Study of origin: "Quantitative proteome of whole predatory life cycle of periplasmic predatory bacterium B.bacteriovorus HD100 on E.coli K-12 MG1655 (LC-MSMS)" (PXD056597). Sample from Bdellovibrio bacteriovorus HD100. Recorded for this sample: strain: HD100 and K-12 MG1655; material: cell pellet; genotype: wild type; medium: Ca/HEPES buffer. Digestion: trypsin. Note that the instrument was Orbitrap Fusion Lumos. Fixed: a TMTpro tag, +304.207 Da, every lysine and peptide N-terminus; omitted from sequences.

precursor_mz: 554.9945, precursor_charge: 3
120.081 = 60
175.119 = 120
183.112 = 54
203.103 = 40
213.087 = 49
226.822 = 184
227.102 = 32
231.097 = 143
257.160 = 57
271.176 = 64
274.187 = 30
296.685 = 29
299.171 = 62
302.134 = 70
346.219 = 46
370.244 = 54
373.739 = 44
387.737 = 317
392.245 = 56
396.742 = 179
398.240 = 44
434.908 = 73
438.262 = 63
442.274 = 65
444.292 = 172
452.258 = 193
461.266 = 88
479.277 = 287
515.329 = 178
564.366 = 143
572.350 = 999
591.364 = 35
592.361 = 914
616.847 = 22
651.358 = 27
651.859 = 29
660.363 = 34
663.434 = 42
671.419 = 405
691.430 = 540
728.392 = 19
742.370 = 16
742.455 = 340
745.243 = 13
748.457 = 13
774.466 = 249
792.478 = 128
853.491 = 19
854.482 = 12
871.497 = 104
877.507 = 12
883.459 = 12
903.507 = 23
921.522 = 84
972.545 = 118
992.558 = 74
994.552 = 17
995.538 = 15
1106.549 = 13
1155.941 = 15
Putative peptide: SSLVTEAVGAGLVR
Match probability: 99%
Competing matches: n/a
Monoisotopic mass: 1661.9637 Da | Mass error: -1.2 ppm | Intensity explained: 76% | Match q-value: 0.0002 | Protein's organism: Bdellovibrio bacteriovorus | Neutral mass: 1661.962 Da | Residues the ladder does not order: G11-L12
Assigned peaks: y1 = 175.119; int TE-CO = 203.103; int TE-H2O = 213.087; int TE = 231.097; y2-NH3 = 257.160; y2 = 274.187; int AVGA = 299.171; int TEA = 302.134; y3-NH3 = 370.244; b1 = 392.245; y4 = 444.292; b2-H2O = 461.266; b2 = 479.277; y5 = 515.329; a3 = 564.366; y6 = 572.350; b3 = 592.361; a4 = 663.434; y7 = 671.419; b4 = 691.430; y8 = 742.455; b5-H2O = 774.466; b5 = 792.478; y9-H2O = 853.491; y9 = 871.497; b6-H2O = 903.507; b6 = 921.522; y10 = 972.545; b7 = 992.558